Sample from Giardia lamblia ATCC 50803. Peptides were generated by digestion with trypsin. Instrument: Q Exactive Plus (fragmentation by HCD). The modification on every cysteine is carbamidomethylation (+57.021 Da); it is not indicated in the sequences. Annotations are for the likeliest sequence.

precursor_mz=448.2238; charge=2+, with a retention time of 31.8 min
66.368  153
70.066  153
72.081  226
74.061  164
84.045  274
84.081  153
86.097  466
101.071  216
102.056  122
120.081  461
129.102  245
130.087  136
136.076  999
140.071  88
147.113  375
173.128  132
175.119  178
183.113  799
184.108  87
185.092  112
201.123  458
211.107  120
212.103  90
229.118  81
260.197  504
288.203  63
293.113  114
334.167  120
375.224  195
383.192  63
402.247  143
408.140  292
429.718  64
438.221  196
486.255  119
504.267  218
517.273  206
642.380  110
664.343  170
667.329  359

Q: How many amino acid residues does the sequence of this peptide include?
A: Peptide length = 7 residues.

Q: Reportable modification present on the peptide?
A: No, there is none to report.

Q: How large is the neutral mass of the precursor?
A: In daltons, 894.433, from (m/z − 1.00728) × 2.

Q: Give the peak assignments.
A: 147.11 -> y1 +K, 260.20 -> y2 +I, 375.22 -> y3 +D, 504.27 -> y4 +E, 667.33 -> y5 +Y, 334.17 -> y5(2+), 229.12 -> b2 +EV, 129.10 -> y1-H2O, 130.09 -> y1-NH3, 486.26 -> y4-H2O, 211.11 -> b2-H2O, 102.06 -> a1, 201.12 -> a2, 293.11 -> int YE, 408.14 -> int YED, 72.08 -> imm. V, 84.05 -> imm. E-H2O, 84.08 -> imm. K-NH3, 86.10 -> imm. L/I, 136.08 -> imm. Y

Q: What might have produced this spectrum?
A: EVYEDIK
Confidence: secure
Also possible: none close

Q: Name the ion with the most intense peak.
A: It is imm. Y at m/z 136.076: the immonium ion of tyrosine.

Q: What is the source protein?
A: deoxyribose-phosphate aldolase (GL50803_0015127, E2RTX0, Giardia intestinalis), residues 141 to 147.

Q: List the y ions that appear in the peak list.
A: y1, y2, y3, y4 and y5.